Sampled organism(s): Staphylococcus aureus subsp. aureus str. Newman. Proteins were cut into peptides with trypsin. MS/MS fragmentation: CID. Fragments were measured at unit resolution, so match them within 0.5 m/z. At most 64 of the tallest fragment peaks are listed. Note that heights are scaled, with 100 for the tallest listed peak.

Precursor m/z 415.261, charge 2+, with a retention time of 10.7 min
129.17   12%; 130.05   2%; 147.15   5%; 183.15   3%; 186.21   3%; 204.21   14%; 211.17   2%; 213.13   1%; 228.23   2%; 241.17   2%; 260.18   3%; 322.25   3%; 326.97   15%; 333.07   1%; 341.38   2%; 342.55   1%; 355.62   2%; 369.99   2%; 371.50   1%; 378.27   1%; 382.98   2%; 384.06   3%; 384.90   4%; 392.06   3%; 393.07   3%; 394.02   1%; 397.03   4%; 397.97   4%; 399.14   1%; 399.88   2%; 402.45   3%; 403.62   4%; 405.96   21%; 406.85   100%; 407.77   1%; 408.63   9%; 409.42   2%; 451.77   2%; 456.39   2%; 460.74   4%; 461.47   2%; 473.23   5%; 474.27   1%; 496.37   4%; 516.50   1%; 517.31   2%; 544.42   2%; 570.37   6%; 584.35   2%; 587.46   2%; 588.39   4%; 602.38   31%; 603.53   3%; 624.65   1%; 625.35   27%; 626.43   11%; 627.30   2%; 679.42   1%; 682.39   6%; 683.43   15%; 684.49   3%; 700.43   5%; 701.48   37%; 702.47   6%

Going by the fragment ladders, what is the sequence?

Precursor: m/z 415.261; charge: 2+; neutral mass: 828.507 Da.

y series, reading in from the C-terminus, initial value water plus a proton (19.018):
y1 147.15: +128.13 = K/Q
y2 260.18: +113.03 = L/I
y4 402.45: +142.27 = a mass that would fit A + A
y6 602.38: +199.93 = a gap consistent with A + E, or L/I + S, or T + V
y7 701.48: +99.10 = V
Taking the last y ion from MH+ leaves 128.03 = K/Q

b series from the N-terminal end, starting value H+ (1.007):
b(n) 570.37: +569.36 = a gap (residues unknown)
b(n) 683.43: +113.06 = L/I
Remaining mass between the last b ion and MH+ - H2O: 128.07 = K/Q

These steps get as far as (K/Q)V[199.93 Da][142.27 Da]L(K/Q), leaving the gaps open. Any L could be I.

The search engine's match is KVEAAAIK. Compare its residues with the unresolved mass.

EA weighs 200.080, for the gap of 199.93.
AA weighs 142.074, for the gap of 142.27.
Calculated mass 828.507 Da; observed 828.507 Da.

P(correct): 98%
Ions assigned: {"129.17": "y(1)-H2O", "147.15": "y(1)", "211.17": "b(2)-NH3", "260.18": "y(2)", "402.45": "y(4)", "570.37": "b(6)", "584.35": "y(6)-H2O", "602.38": "y(6)", "603.53": "y(6) M+1", "683.43": "b(7)", "701.48": "y(7)", "702.47": "y(7) M+1"}